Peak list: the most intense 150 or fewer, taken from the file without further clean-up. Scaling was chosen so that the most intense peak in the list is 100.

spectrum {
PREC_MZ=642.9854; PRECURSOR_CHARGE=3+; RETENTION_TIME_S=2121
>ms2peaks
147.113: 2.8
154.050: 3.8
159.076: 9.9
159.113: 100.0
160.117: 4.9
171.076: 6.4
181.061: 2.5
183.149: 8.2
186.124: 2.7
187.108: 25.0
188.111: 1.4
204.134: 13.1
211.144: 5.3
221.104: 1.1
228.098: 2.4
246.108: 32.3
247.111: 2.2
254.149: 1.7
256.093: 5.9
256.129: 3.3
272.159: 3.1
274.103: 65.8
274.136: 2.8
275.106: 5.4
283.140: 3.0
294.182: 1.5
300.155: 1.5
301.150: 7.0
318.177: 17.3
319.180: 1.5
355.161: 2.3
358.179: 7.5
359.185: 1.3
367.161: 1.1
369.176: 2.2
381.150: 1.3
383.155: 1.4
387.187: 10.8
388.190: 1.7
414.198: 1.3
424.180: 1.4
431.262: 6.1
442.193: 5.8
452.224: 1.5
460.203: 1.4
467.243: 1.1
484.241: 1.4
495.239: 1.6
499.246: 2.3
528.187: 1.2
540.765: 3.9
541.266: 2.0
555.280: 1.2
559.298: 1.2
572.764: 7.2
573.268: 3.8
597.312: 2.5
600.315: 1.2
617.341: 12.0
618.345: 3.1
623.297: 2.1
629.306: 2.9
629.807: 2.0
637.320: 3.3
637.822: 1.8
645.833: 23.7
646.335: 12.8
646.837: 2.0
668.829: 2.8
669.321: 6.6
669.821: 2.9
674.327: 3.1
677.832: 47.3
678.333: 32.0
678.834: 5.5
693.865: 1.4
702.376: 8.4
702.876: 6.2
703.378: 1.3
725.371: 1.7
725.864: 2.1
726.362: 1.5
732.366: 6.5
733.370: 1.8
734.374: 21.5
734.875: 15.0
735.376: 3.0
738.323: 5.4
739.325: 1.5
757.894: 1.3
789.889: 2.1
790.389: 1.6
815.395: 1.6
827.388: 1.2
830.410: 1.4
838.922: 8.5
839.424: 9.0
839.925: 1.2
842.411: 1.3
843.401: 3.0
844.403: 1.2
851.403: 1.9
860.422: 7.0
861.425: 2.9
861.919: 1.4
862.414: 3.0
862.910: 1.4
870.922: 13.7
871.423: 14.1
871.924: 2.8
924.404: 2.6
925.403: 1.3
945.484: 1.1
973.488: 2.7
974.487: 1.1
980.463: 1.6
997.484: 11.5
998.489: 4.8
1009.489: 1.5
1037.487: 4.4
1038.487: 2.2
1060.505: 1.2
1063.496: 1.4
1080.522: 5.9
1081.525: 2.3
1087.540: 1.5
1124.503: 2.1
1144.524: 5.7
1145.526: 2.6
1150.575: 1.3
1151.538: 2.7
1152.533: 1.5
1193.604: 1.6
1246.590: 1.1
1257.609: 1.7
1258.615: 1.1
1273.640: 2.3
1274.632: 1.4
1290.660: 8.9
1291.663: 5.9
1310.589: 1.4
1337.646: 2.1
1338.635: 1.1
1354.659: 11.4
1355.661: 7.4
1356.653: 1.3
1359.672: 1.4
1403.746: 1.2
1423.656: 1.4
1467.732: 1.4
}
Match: SVSE(+57.02)LPIM(+15.99)HQDWLNGK (0.75)
Measured neutral mass: 1925.934 Da
Annotation: 147.11 = y1, 204.13 = y2, 318.18 = y3, 431.26 = y4, 617.34 = y5, 732.37 = y6, 860.42 = y7, 997.48 = y8, 499.25 = y8++, 1144.52 = y9, 572.76 = y9++, 1257.61 = y10, 629.31 = y10++, 1354.66 = y11, 677.83 = y11++, 1467.73 = y12, 734.37 = y12++, 870.92 = y14++, 187.11 = b2, 460.20 = b4, 862.41 = b14++, 186.12 = y2-H2O, 301.15 = y3-NH3, 600.32 = y5-NH3, 842.41 = y7-H2O, 843.40 = y7-NH3, 980.46 = y8-NH3, 1080.52 = y9-CH4SO, 540.77 = y9-CH4SO++, 1193.60 = y10-CH4SO, 1290.66 = y11-CH4SO, 645.83 = y11-CH4SO++, 668.83 = y11-H2O++, 669.32 = y11-NH3++, 1403.75 = y12-CH4SO, 702.38 = y12-CH4SO++, 725.37 = y12-H2O++, 725.86 = y12-NH3++, 838.92 = y14-CH4SO++, 256.13 = b3-H2O, 442.19 = b4-H2O, 555.28 = b5-H2O, 159.11 = a2, 183.15 = LP-CO internal, 211.14 = LP internal, 246.11 = SE(+57.02)-CO internal, 256.09 = SE(+57.02)-H2O internal, 272.16 = E(+57.02)L-CO internal, 274.10 = SE(+57.02) internal, 300.16 = E(+57.02)L internal, 358.18 = PIM(+15.99) internal, 369.18 = SE(+57.02)L-H2O internal, 381.15 = HQD internal, 387.19 = SE(+57.02)L internal, 484.24 = SE(+57.02)LP internal, 495.24 = PIM(+15.99)H internal, 528.19 = M(+15.99)HQD internal, 623.30 = PIM(+15.99)HQ internal, 738.32 = PIM(+15.99)HQD internal, 160.12 = a2 M+1, 188.11 = b2 M+1, 247.11 = SE(+57.02)-CO internal M+1, 275.11 = SE(+57.02) internal M+1, 319.18 = y3 M+1, 359.19 = PIM(+15.99) internal M+1, 388.19 = SE(+57.02)L internal M+1, 541.27 = y9-CH4SO++ M+1, 573.27 = y9++ M+1, 618.35 = y5 M+1, 629.81 = y10++ M+1, 646.34 = y11-CH4SO++ M+1, 646.84 = y11-CH4SO++ M+2, 669.82 = y11-NH3++ M+1, 678.33 = y11++ M+1, 678.83 = y11++ M+2, 702.88 = y12-CH4SO++ M+1, 703.38 = y12-CH4SO++ M+2, 726.36 = y12-NH3++ M+1, 733.37 = y6 M+1, 734.88 = y12++ M+1, 735.38 = y12++ M+2, 739.33 = PIM(+15.99)HQD internal M+1, 839.42 = y14-CH4SO++ M+1, 839.93 = y14-CH4SO++ M+2, 844.40 = y7-NH3 M+1, 861.43 = y7 M+1, 862.91 = b14++ M+1, 871.42 = y14++ M+1, 871.92 = y14++ M+2, 998.49 = y8 M+1, 1081.53 = y9-CH4SO M+1, 1145.53 = y9 M+1, 1258.62 = y10 M+1, 1291.66 = y11-CH4SO M+1, 1355.66 = y11 M+1, 1356.65 = y11 M+2

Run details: The sample was sourced from Homo sapiens. Enzyme: trypsin. Measured on Q Exactive (HCD).